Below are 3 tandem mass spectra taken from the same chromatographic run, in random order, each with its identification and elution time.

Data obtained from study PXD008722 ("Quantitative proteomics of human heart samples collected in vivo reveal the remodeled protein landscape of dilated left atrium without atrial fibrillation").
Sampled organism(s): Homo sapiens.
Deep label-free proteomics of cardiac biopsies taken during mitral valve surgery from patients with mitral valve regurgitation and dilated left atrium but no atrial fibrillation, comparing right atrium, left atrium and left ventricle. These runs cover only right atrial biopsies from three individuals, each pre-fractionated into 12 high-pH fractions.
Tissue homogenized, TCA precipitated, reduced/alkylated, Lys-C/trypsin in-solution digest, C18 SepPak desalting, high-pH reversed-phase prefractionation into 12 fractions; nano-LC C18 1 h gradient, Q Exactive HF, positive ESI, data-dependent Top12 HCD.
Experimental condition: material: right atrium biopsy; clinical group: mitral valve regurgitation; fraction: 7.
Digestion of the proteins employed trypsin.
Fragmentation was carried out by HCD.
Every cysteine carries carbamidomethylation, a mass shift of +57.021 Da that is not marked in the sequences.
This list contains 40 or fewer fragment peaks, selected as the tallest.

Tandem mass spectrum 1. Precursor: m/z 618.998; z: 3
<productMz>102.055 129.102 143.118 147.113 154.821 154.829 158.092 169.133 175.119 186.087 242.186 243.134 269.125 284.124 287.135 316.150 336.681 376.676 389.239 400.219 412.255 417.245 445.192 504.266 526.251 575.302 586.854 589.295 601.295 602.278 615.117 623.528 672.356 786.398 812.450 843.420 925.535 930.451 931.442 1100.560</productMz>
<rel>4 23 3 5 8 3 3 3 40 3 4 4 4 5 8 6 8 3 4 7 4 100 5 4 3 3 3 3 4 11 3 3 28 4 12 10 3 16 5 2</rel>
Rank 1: LKTSPVEGLSGNPADLEK - confident
Peaks accounted for:
  672.356 y6
  129.102 y1-18
  930.451 y9
  812.450 b8
  843.420 y8
  336.681 y6^2
  284.124 internal PAD
  147.113 y1
  242.186 b2
  504.266 y4
  786.398 y7
  269.125 internal GNP
  389.239 y3
  412.255 b4-18
  102.055 immonium E
  526.251 internal PADLE
  925.535 b9
  575.302 y5
  1100.560 y11
RT (min): 32.5

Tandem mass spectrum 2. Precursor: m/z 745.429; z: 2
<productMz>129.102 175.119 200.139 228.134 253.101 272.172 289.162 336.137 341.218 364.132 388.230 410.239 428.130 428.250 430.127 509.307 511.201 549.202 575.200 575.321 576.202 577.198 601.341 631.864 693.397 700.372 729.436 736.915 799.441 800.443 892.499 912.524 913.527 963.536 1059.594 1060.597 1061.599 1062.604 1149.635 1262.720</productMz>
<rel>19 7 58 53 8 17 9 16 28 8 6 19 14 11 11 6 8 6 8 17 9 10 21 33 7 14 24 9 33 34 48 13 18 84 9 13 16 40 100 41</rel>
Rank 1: NLLSVAYKNVVGGR - confident
Peaks accounted for:
  1149.635 y11
  963.536 y9
  200.139 a2
  228.134 b2
  892.499 y8
  1262.720 y12
  1062.604 y10
  631.864 y12^2
  341.218 b3
  729.436 y7
  601.341 y6
  410.239 b4-18
  575.321 y11^2
  428.250 b4
  736.915 precursor-17^2
  289.162 y3
  175.119 y1
  509.307 b5-18
  388.230 y4
RT (min): 46.1

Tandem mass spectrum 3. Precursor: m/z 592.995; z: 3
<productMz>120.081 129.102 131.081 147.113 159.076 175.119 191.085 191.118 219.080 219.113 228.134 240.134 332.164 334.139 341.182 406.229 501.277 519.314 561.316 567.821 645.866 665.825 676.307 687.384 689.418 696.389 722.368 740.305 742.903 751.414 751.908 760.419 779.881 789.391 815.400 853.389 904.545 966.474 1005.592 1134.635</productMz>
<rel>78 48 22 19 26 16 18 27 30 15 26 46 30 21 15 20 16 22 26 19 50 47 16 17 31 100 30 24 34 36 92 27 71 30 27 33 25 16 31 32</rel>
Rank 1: GTVQTGVETSKAVLTGTK - confident
Peaks accounted for:
  696.389 y14^2
  751.908 y15-17^2
  645.866 y13^2
  129.102 y1-18
  240.134 b3-18
  751.414 y15-18^2
  1134.635 y11
  1005.592 y10
  689.418 y7
  760.419 y15^2
  228.134 internal VQ
  159.076 b2
  904.545 y9
  131.081 a2
  519.314 y5
  406.229 y4
  567.821 y11^2
  147.113 y1
  687.384 y14-18^2
Apparently also in the isolation window: M(+15.99)ALLM(+15.99)AEMSR [z=2] - y1 175.119, b2 219.080, b3 332.164, y6 740.305, y7 853.389, y8 966.474
RT (min): 28.1